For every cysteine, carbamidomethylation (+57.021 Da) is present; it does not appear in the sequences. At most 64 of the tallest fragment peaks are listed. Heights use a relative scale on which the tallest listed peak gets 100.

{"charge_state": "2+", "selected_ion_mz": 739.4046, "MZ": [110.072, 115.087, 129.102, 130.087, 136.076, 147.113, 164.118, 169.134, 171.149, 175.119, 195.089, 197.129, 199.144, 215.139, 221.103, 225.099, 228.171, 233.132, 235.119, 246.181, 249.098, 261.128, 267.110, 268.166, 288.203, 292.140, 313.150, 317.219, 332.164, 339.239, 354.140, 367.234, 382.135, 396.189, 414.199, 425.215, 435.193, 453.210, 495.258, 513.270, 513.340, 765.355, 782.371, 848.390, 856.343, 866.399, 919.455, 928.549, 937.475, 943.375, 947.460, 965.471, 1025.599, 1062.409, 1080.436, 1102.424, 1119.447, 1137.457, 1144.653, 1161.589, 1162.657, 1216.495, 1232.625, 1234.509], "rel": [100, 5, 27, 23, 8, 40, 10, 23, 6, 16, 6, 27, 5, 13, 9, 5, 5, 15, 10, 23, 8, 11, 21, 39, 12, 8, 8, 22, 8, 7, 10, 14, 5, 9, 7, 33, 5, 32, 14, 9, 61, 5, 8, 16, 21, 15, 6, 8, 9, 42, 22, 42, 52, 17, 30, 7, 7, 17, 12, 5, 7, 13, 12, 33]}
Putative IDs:
1. VSEHPSQTVPVAVK (99%)
Mods: none | Molecular formula: C65H108N18O21 | Matched intensity: 66% | Cleavages seen: 9 of 13 | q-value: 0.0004 | Precursor neutral mass: 1476.795 Da | Order not fixed by the main ion series: V1-E3, S6-Q7, P10-V11
Matched peaks:
110.072 immonium H
129.102 y1-H2O
130.087 y1-NH3
147.113 y1
169.134 internal VP-CO
197.129 internal VP
228.171 y2-H2O
235.119 internal HP
246.181 y2
249.098 internal EH-H2O
267.110 internal EH
268.166 internal PVA
313.150 internal PSQ
317.219 y3
354.140 internal SEH
367.234 internal VPVA
414.199 internal PSQT
425.215 a4
453.210 b4
513.270 internal PSQTV
513.340 y5
765.355 b7
848.390 b8-H2O
866.399 b8
928.549 y9
937.475 a9
947.460 b9-H2O
965.471 b9
1025.599 y10
1144.653 y11-H2O
1161.589 b11
1162.657 y11
1232.625 b12

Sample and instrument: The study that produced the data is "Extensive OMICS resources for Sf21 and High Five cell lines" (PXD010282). Organisms in this study: Spodoptera frugiperda and Trichoplusia ni. Conditions of this sample: strain: Sf21; material: cells; extract: tryptic peptides, high pH reversed-phase prefractionated; method: MaxQuant Andromeda peak list, HCD FTMS. Protease: trypsin. Processing: isotope clusters collapsed and converted to charge 1; other peaks left as measured.